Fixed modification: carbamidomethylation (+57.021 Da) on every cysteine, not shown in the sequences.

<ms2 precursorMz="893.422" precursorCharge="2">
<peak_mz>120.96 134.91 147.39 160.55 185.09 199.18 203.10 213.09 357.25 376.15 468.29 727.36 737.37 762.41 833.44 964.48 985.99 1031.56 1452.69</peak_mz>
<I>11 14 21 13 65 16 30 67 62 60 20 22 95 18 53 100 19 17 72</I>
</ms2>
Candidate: TTMPDYLSDYNQPLK
P(correct): 0.90
Calculated monoisotopic mass: 1784.8291 Da
Explained intensity: 64%
Backbone bonds with an ion: 5 of 14
Order taken from the database: P4-L7, S8-D9, Y10-Q12, P13-K15
Peak assignments: y8 = 964.48, y12 = 1452.69, int. PD = 213.09, b2-H2O = 185.09, y3 = 357.25, int. PDY = 376.15, b2 = 203.10, y4-NH3 = 468.29, y6 = 762.41

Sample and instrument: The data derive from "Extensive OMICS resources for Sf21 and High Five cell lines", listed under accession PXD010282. Organisms in this study: Spodoptera frugiperda and Trichoplusia ni. The sample: strain: High Five; material: cells; extract: tryptic peptides, high pH reversed-phase prefractionated; method: MaxQuant Andromeda peak list, HCD FTMS. Protease: trypsin. Multiply charged fragments may be listed at their singly charged m/z, since the data were charge-deconvoluted.